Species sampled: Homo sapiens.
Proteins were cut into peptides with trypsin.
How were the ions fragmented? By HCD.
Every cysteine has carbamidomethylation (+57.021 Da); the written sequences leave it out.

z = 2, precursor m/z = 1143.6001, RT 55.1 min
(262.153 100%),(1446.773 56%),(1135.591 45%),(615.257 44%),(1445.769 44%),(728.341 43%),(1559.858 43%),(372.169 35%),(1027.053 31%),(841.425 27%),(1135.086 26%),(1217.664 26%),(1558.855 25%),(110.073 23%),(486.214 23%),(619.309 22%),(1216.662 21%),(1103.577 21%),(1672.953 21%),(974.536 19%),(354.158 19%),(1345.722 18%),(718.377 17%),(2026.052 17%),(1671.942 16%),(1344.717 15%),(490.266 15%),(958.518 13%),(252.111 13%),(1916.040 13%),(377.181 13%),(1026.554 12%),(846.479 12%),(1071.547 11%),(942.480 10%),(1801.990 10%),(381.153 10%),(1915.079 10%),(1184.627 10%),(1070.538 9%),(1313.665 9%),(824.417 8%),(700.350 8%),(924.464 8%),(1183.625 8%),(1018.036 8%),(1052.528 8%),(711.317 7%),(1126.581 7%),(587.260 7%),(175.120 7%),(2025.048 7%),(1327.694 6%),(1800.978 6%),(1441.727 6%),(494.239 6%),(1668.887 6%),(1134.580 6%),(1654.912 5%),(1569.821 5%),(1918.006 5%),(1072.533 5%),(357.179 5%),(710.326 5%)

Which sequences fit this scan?
SFHNELLTQLEQKVELDSR (99%)

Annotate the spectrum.
110.073: imm H, 175.120: y1, 252.111: int. HN, 262.153: y2, 354.158: b3-H2O, 357.179: int. NEL, 372.169: b3, 377.181: y3, 381.153: int. HNE, 486.214: b4, 490.266: y4, 494.239: int. HNEL, 587.260: a5, 615.257: b5, 619.309: y5, 700.350: a6, 710.326: b6-H2O, 711.317: b6-NH3, 718.377: y6, 728.341: b6, 841.425: b7, 846.479: y7, 924.464: b8-H2O, 942.480: b8, 974.536: y8, 1018.036: y17-NH3²⁺, 1026.554: y17²⁺, 1052.528: b9-H2O, 1070.538: b9, 1071.547: b9 13C, 1103.577: y9, 1135.086: prec-NH3²⁺, 1135.591: prec-NH3²⁺ 13C, 1183.625: b10, 1184.627: b10 13C, 1216.662: y10, 1217.664: y10 13C, 1327.694: y11-NH3, 1344.717: y11, 1345.722: y11 13C, 1445.769: y12, 1446.773: y12 13C, 1558.855: y13, 1559.858: y13 13C, 1654.912: y14-NH3, 1671.942: y14, 1672.953: y14 13C, 1800.978: y15, 1801.990: y15 13C, 2025.048: b17

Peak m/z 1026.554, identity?
For m/z 1026.554, the assignment is y17²⁺: the last 17 residues (HNELLTQLEQKVELDSR), charge 2+.

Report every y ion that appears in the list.
y1, y2, y3, y4, y5, y6, y7, y8, y9, y10, y11, y12, y13, y14, y15 and y17.